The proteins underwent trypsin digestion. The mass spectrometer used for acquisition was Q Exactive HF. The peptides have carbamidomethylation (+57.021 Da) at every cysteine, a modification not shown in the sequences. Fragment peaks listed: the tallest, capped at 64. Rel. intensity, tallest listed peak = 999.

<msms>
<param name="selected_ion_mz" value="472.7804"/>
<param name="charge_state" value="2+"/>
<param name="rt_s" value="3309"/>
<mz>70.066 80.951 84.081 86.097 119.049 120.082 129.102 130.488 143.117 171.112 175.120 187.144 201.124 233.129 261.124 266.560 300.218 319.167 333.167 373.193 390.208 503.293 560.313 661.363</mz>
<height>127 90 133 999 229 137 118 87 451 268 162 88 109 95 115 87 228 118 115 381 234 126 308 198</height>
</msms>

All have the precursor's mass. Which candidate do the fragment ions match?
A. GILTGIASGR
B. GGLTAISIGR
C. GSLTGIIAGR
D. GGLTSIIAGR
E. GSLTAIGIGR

GILTGIASGR, listed as A. b and y ions with a match: 7 for A, 1 for B, 1 for C, 1 for D and 1 for E.

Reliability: firm, 99%
Explained peaks: 86.097 imm(L/I) | 143.117 a(2) | 171.112 b(2) | 175.120 y(1) | 319.167 y(3) | 390.208 y(4) | 503.293 y(5) | 560.313 y(6) | 661.363 y(7)